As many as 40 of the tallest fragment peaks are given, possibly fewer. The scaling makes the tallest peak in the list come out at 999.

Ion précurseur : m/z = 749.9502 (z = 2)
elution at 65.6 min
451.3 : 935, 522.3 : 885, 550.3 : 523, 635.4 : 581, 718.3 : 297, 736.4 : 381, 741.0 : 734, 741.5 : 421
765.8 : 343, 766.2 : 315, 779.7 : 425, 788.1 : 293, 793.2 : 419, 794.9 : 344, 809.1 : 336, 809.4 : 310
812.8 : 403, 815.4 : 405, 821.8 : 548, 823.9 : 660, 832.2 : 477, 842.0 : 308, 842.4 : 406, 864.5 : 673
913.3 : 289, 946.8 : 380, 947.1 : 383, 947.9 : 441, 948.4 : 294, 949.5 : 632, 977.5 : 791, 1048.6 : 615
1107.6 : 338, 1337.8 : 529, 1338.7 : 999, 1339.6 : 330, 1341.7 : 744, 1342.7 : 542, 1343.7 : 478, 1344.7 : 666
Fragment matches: 635.4 is y3; 949.5 is y5; 1107.6 is y7; 550.3 is b3; 736.4 is b4; 864.5 is b5; 977.5 is b6; 1048.6 is b7; 718.3 is b4-H2O; 451.3 is y1 or a2; 522.3 is y2 or a3; 741.0 is precursor-H2O^2
Best match: [+304.2071]-SSAWQLAK[+304.2071], 99%
Modified residues: a TMTpro tag on the N-terminus and a TMTpro tag on K8
Precursor error: +3.9 ppm
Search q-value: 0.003
Precursor neutral mass: 1497.886 Da
Residues the ladder does not order: S2-A3

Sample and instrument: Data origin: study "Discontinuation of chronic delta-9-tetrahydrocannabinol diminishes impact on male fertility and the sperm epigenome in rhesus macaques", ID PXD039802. The sample was sourced from Macaca mulatta. Conditions of this sample: run type: fraction series; material: seminal fluid; mixed conditions: pre-THC, moderate THC, heavy THC and post-discontinuation samples plus pooled reference. For digestion, trypsin was used. The mass spectrometer used for acquisition was Orbitrap Fusion. The fragment scans are low resolution (about ±0.5 m/z).